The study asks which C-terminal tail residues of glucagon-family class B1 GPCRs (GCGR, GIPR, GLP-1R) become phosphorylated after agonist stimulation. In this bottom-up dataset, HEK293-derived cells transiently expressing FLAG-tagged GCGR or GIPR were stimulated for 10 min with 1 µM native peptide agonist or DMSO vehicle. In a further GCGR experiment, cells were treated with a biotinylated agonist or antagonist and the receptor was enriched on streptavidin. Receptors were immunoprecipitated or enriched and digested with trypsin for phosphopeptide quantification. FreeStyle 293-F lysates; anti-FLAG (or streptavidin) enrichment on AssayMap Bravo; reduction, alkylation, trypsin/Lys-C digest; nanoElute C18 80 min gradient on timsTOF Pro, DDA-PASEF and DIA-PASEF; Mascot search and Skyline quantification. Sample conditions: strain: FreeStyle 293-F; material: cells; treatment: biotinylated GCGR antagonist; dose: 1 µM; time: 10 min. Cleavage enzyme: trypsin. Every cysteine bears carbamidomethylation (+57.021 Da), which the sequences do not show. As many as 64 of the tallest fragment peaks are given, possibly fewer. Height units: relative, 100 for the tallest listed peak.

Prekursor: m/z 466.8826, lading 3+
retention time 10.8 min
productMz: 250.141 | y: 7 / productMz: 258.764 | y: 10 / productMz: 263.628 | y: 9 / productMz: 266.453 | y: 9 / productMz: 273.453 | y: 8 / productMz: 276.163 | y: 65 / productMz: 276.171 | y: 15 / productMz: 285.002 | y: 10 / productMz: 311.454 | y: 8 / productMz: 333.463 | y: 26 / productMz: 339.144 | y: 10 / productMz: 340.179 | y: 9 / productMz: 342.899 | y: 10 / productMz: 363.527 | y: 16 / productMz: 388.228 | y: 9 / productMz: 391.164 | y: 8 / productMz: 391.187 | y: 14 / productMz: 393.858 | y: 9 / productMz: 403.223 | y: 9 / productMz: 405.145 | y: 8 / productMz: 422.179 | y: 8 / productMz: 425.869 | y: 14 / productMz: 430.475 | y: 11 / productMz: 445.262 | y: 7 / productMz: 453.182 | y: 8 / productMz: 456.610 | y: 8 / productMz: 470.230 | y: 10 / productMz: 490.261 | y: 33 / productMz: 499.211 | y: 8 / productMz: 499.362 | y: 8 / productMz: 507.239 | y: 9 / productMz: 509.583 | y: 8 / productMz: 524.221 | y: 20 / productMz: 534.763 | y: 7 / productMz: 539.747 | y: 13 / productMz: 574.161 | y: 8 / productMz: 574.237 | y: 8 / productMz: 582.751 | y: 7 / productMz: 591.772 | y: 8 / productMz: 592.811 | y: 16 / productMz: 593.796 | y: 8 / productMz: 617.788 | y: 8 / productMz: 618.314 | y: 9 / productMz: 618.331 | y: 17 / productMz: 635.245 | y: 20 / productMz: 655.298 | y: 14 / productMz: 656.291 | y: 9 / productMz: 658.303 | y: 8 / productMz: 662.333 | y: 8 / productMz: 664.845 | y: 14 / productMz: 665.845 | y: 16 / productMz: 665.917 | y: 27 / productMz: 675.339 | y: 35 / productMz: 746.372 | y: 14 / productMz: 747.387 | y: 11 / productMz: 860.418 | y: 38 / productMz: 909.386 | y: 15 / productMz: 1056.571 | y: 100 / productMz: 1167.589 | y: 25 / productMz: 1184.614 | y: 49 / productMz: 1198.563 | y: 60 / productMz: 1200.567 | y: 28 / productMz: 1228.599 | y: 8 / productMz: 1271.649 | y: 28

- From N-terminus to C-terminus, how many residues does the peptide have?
  A total of 13 residues.

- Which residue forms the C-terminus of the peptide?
  Arginine [R].

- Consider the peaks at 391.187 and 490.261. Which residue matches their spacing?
  Gap 99.074: valine (V), residue mass 99.068.

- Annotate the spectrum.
  276.163 -> y2; 1198.563 -> y11; 860.418 -> y8; 675.339 -> y6; 490.261 -> y4; 635.245 -> b6-H2O; 909.386 -> b9; 746.372 -> y7; 391.187 -> y3; 655.298 -> y12-H2O++; 618.314 -> y5; 453.182 -> int. NSHN; 391.164 -> b8++; 658.303 -> y6-NH3

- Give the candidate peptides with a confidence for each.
  AENSHNAGQVDTR (near certain)

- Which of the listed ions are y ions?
  y2, y3, y4, y5, y6, y7, y8 and y11.

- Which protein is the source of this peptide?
  Ankyrin repeat and KH domain-containing protein 1 (ANKHD1, Q8IWZ3), residues 195 to 207.

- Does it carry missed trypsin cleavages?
  Zero.